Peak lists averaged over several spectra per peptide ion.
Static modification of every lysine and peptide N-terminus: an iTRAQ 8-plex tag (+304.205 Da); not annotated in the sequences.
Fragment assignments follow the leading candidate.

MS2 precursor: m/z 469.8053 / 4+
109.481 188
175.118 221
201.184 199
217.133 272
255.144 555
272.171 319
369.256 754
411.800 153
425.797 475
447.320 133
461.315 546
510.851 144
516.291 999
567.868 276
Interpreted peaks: 175.12 (y1 +R); 272.17 (y2 +P); 516.29 (y4 +PF); 369.26 (b1(2+) +K); 425.80 (b2(2+) +L); 461.32 (b3(2+) +A); 510.85 (b4(2+) +V); 567.87 (b5(2+) +N); 255.14 (y2-NH3)
Proposed peptides:
- KLAVNLIPFPR	0.99
Elemental formula: C75[13C]14H150N22[15N]2O19
Monoisotopic mass: 1875.1919 Da
Share of listed intensity explained: 82%
Bonds covered: 8 of 10
Residues the ladder does not order: P8-F9

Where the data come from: The sample was obtained from Arabidopsis thaliana. The fragmentation method was HCD.